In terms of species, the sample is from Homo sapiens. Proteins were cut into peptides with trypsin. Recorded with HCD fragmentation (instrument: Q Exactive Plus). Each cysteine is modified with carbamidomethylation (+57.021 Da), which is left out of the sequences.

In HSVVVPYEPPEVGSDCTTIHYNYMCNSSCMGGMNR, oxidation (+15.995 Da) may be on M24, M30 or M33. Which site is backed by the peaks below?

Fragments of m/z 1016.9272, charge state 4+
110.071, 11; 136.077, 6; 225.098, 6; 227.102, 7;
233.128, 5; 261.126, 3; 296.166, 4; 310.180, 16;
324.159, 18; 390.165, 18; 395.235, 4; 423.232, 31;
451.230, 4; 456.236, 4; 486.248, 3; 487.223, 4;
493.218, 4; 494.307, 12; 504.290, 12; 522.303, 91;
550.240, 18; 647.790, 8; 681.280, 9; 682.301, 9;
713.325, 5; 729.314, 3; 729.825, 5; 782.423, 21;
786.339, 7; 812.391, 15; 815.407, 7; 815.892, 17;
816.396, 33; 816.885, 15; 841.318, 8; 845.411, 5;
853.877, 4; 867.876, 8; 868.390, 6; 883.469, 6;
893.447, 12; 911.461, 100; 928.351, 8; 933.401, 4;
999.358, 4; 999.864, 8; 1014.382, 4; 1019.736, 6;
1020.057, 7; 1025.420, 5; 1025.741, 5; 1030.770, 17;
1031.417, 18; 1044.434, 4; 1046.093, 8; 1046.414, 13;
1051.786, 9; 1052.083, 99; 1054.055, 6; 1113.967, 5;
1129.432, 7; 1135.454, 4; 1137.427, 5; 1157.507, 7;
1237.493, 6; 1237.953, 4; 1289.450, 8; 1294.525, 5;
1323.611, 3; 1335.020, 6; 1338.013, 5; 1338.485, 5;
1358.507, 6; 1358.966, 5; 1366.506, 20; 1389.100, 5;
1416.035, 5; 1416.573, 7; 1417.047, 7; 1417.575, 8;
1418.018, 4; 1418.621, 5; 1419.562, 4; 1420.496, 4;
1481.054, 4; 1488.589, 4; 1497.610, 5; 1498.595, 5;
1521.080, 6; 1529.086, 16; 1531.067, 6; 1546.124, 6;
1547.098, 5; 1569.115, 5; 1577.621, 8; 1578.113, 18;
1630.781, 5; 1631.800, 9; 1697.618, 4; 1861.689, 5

M33 accounts for y4 at 493.218 and y5 at 550.240, which M30 cannot do. M33 accounts for y5 at 550.240, y6 at 681.280 and y8 at 928.351, which M24 cannot do. M33 is the modified position, so the peptide reads HSVVVPYEPPEVGSDCTTIHYNYMCNSSCMGGM(+15.99)NR.

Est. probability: 99%
Identified fragments: {"H immonium": 110.071, "Y immonium": 136.077, "b2": 225.098, "internal-EP": 227.102, "a3": 296.166, "b6^2": 310.180, "internal-EPP": 324.159, "internal-PYE": 390.165, "b4": 423.232, "b8^2": 456.236, "y4": 493.218, "a5": 494.307, "b5-H2O": 504.290, "b5": 522.303, "y5": 550.240, "y6": 681.280, "b7": 782.423, "y7": 841.318, "b16-H2O^2": 867.876, "a8": 883.469, "b8-H2O": 893.447, "b8": 911.461, "y8": 928.351, "y16^2": 999.358, "y16^2 M+1": 999.864, "y26^3": 1019.736, "y27^3": 1052.083, "y10": 1129.432, "y11": 1289.450, "y22^2": 1338.013, "y23^2": 1366.506, "y24^2": 1416.035, "y12": 1420.496, "y26^2": 1529.086, "y27-NH3^2": 1569.115, "y27^2": 1577.621, "y27^2 M+1": 1578.113, "y14": 1697.618}